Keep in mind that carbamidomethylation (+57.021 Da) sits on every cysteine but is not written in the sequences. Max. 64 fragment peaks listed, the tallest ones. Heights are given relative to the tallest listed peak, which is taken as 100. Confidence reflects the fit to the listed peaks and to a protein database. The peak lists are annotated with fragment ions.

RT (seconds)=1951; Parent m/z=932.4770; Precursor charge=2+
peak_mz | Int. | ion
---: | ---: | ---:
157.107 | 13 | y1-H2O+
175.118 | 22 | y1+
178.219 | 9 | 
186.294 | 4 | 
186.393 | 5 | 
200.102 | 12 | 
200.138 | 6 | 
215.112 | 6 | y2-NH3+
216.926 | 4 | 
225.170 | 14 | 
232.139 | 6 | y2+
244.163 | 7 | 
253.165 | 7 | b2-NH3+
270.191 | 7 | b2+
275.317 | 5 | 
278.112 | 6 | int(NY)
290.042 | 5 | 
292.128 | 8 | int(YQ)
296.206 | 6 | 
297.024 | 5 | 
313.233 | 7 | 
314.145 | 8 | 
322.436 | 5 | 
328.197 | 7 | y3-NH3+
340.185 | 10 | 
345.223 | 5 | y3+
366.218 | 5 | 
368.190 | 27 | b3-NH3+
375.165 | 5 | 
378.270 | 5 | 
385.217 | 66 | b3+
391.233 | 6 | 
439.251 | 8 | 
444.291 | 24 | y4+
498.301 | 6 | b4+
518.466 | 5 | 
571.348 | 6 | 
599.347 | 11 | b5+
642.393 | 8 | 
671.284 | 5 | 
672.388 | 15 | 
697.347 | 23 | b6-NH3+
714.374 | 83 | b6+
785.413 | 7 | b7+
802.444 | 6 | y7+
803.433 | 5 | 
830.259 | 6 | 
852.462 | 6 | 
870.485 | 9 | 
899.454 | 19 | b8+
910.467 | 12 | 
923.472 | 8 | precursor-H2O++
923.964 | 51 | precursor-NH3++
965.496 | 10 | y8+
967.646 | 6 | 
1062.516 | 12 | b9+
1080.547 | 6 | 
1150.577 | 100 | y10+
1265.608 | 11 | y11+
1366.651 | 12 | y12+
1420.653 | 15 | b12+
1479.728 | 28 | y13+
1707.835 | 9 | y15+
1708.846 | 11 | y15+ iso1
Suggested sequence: RLDITN(+0.98)ANYQTEVLGR (confidence 99%)
Formula: C79H130N24O28
Theoretical neutral mass: 1862.9486 Da
Precursor error: -4.9 ppm
Explained intensity: 73%
Cleavages seen: 13 of 15
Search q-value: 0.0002
Protein: SusC-like TonB-dependent receptor (Fjoh_1560, A5FJN2)
Protein positions: 919-934
Precursor neutral mass: 1862.939 Da
Residues whose order the peaks leave open: Q10-E12

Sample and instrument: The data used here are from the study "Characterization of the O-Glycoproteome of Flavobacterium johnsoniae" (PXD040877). Sample from Flavobacterium johnsoniae UW101. Experimental condition: strain: UW101; material: soluble fraction; extract: SDS-PAGE gel bands, trypsin digest. Enzyme: trypsin. The mass spectrometer used for acquisition was Orbitrap Fusion Lumos.